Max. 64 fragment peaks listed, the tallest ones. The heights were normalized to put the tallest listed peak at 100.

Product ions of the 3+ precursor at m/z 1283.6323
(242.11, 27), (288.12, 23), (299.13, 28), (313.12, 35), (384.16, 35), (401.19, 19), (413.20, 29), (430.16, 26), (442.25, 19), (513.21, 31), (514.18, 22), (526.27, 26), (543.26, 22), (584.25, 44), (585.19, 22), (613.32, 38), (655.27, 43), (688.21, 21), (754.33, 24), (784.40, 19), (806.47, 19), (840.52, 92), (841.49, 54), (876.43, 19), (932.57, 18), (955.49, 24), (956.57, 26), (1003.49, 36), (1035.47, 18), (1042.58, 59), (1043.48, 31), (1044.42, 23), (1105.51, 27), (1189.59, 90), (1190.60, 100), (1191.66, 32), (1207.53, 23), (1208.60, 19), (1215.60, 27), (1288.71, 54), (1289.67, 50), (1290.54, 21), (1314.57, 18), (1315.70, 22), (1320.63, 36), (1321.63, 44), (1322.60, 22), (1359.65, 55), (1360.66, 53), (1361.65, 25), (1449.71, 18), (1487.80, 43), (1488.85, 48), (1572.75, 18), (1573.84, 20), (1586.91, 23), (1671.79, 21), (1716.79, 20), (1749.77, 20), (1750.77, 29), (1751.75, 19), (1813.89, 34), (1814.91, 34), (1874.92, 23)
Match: SAEDELAMRGFLQEGDLISAEVQAVFSDGAVSLHTR (0.90)
PTMs: none; Theoretical neutral mass: 3847.8687 Da; Precursor error: +1.7 ppm; Cleavages seen: 16 of 35; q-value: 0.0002; From protein: Exosome complex component RRP4 (EXOSC2, Q13868); Location: 124-159; Species: Homo sapiens
Assignments:
  413.20 y_3
  526.27 y_4
  613.32 y_5
  840.52 y_8
  955.49 y_9
  1042.58 y_10
  1189.59 y_11
  1288.71 y_12
  1359.65 y_13
  1487.80 y_14
  1586.91 y_15
  288.12 b_3
  1003.49 b_9
  1207.53 b_11
  1320.63 b_12
  1749.77 b_16
  1321.63 y_25 2+ or b_25-H2O 2+
  841.49 y_8 13C
  1043.48 y_10 13C
  1208.60 b_11 13C
  1289.67 y_12 13C
  1360.66 y_13 13C
  1488.85 y_14 13C

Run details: Sample from Homo sapiens. Recorded for this sample: strain: HEK293A; material: cells; genotype: co-transfected NTD-RRP1B and CTD-PP1g split TurboID; treatment: biotin labeling; time: 4 h biotin labeling; extract: streptavidin affinity purification, on-bead digestion. Cleaved with trypsin. For these measurements the instrument was LTQ Orbitrap and fragmentation was done by HCD. Expect fragment mass errors of up to 0.5 m/z.